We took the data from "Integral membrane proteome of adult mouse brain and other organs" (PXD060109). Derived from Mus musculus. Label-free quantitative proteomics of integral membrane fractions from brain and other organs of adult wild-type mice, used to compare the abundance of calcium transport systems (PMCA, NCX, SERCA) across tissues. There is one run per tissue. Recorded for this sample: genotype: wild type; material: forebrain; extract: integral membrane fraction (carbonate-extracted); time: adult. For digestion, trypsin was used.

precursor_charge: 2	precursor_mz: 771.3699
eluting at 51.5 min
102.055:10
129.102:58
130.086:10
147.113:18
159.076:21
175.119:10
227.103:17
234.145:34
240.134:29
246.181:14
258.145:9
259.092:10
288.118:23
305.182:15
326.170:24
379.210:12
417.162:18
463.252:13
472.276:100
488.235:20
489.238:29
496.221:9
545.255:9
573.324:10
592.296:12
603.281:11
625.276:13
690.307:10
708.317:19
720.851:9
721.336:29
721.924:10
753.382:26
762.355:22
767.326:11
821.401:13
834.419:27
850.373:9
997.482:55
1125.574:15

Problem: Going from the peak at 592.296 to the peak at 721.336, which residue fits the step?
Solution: Gap 129.040: glutamate (E), residue mass 129.043.

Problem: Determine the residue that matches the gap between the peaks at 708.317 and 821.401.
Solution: Spacing 113.084 -> leucine or isoleucine (L/I), residue mass 113.084.

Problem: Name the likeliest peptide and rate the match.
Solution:
* TGEEKYIEESAASK: 0.99

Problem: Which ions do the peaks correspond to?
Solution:
102.055	imm E
129.102	y1-H2O+
130.086	y1-NH3+
147.113	y1+
159.076	b2+
234.145	y2+
240.134	int. EK-H2O
258.145	int. EK
259.092	int. EE
288.118	b3+
305.182	y3+
417.162	b4+
463.252	y5+
545.255	b5+
592.296	y6+
690.307	b6-H2O+
708.317	b6+
720.851	y13++
721.336	y7+
762.355	precursor-H2O++
821.401	b7+
834.419	y8+
997.482	y9+
1125.574	y10+